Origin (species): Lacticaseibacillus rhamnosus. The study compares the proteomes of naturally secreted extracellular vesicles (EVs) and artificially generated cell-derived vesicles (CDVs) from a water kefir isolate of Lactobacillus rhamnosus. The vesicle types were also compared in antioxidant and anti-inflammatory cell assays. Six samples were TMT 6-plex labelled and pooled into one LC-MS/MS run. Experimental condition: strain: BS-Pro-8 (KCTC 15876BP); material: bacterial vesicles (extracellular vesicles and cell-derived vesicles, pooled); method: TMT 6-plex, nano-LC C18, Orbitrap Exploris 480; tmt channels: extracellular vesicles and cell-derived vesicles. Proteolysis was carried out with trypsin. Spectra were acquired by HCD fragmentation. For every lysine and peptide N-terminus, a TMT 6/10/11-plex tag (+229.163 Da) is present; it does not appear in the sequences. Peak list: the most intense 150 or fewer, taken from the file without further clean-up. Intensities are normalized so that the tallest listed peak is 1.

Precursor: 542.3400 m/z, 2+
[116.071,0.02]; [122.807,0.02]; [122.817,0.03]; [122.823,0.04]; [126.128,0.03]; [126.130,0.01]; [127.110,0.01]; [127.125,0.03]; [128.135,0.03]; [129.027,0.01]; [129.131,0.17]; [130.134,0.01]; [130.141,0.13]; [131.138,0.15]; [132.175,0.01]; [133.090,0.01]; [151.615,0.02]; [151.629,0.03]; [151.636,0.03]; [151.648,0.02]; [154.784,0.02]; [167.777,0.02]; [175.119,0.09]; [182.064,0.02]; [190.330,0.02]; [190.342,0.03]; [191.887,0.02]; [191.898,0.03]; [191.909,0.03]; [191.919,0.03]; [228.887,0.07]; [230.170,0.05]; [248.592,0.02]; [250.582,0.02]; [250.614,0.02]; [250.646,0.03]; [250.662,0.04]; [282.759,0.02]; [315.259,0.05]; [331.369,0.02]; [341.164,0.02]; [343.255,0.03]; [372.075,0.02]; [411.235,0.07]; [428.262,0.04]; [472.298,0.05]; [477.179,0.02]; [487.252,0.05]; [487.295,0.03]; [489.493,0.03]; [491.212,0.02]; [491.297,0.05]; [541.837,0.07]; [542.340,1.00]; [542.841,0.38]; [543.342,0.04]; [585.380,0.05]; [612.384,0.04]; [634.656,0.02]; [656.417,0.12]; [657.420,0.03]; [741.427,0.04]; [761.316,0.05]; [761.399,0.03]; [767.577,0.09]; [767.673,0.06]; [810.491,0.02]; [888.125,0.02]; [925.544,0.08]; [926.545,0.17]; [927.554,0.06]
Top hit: LELAPGVR (confidence 0.99)
Modifications: only the fixed ones | Elemental formula: C46[13C]4H87N12[15N]O13 | Calculated mass: 1082.6651 Da | Error: +0.3 ppm | Matched intensity: 62% | Backbone bonds with an ion: 6 of 7 | Precursor neutral mass: 1082.665 Da
Interpreted peaks:
tag reporter	126.13
tag reporter	126.13
tag reporter	127.13
tag reporter	128.14
tag reporter	129.13
tag reporter	130.13
tag reporter	130.14
tag reporter	131.14
y1	175.12
intact tag	230.17
a1	315.26
b1	343.26
y4-17	411.24
y4	428.26
b2	472.30
prec(2+)	542.34
prec(2+) iso1	542.84
prec(2+) iso2	543.34
b3	585.38
y6	612.38
b4	656.42
b4 iso1	657.42
y7	741.43
b6	810.49